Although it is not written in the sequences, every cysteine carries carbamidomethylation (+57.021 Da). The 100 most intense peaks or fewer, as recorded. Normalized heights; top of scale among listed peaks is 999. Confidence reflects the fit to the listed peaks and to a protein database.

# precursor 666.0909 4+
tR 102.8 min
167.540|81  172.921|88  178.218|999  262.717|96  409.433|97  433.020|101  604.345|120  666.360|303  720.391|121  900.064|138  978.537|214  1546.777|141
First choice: STAISLFYELSENDLNFIK(gg)QSK (55%)
Explained peaks:
- y4, 604.345
- b7, 720.391
- y7, 978.537

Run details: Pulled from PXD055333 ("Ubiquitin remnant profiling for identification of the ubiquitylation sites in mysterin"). The sample material stems from Homo sapiens. The sample: strain: HEK293T; material: cells; genotype: mysterin RING finger and RZ finger mutant (H4014N/H4509A) overexpression; extract: K-ε-GG ubiquitin remnant peptide enrichment. Digestion protease: trypsin. Spectra were acquired by HCD fragmentation; the instrument was Orbitrap Fusion Lumos.